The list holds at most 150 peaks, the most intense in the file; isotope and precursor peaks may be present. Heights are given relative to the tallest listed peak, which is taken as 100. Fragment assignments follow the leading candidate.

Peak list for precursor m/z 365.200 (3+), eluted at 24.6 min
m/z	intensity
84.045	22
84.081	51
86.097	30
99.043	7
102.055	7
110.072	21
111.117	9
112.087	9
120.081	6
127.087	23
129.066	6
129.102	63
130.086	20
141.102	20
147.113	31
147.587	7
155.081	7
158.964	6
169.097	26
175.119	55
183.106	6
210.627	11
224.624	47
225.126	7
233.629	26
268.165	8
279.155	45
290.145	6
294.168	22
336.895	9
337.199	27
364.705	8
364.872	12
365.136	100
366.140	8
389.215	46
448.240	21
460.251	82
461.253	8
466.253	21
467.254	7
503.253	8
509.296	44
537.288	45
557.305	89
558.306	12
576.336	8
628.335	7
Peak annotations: 175.12 = y1+; 290.15 = y2+; 389.22 = y3+; 460.25 = y4+; 557.31 = y5+; 279.16 = y5++; 628.34 = y6+; 294.17 = b2+; 147.59 = b2++; 183.11 = b3++; 466.25 = b4+; 233.63 = b4++; 537.29 = b5+; 448.24 = b4-H2O+; 224.62 = b4-H2O++; 509.30 = a5+; 141.10 = int. AP-CO; 169.10 = int. AP; 268.17 = int. PAV; 110.07 = imm. H; 112.09 = imm. R-NH3; 225.13 = b4-H2O++ M+1; 461.25 = y4+ M+1; 467.25 = b4+ M+1; 558.31 = y5+ M+1
Peptide matches: {"RHATAPAVDR": "99%"}
Modified residues: none
Elemental formula: C45H76N18O14
Intensity explained: 59%
Species: Saccharomyces cerevisiae
Neutral mass: 1092.578 Da

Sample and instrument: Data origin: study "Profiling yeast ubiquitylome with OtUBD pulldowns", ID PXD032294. Species of origin: Saccharomyces cerevisiae. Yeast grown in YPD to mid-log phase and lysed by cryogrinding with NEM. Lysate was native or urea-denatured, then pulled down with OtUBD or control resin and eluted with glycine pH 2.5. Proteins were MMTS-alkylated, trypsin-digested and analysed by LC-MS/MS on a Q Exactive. Experimental condition: material: whole cell lysate, affinity pulldown eluate; medium: YPD; time: mid-exponential phase. Peptides were generated by digestion with trypsin. The instrument was Q Exactive.